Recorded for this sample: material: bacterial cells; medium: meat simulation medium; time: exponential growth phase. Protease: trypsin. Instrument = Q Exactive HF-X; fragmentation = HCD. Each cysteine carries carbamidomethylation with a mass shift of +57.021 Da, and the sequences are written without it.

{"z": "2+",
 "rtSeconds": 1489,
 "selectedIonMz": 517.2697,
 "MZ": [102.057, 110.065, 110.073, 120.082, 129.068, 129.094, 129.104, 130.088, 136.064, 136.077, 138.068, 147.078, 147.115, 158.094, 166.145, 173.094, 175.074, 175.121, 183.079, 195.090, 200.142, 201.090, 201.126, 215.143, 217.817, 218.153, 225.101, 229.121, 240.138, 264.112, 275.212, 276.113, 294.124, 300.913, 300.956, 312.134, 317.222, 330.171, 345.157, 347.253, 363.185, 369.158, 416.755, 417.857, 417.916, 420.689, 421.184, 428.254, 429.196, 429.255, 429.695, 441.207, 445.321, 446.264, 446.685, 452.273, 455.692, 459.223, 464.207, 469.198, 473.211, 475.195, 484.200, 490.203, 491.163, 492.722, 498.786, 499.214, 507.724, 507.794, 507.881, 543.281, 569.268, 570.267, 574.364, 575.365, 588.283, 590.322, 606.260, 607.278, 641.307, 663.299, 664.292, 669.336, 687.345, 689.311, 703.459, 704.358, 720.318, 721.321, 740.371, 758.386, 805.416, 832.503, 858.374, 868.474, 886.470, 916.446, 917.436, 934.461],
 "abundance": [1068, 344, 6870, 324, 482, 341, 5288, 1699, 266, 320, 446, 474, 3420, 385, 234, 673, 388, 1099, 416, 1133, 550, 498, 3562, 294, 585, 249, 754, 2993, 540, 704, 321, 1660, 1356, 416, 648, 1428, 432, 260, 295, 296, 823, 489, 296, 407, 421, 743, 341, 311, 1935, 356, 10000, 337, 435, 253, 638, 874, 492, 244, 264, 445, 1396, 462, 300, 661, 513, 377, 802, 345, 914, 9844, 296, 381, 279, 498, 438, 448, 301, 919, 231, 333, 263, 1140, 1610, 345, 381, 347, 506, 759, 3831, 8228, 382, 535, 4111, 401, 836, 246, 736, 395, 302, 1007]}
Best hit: VETNGSEGIK
Probability correct: 99%
Other contenders: none found
Modified residues: none; Molecular formula: C42H72N12O18; Intensity explained: 24%; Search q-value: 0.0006; Organism: Carnobacterium maltaromaticum; Precursor neutral mass: 1032.525 Da
Annotation: {"129.104": "y1-H2O", "805.416": "y8", "201.126": "a2", "147.115": "y1", "229.121": "b2", "130.088": "y1-NH3", "102.057": "imm(E)", "934.461": "y9", "590.322": "y6", "317.222": "y3", "916.446": "y9-H2O", "687.345": "y7-NH3", "428.254": "y4-H2O", "917.436": "y9-NH3", "330.171": "b3", "446.264": "y4", "459.223": "y9-NH3^2"}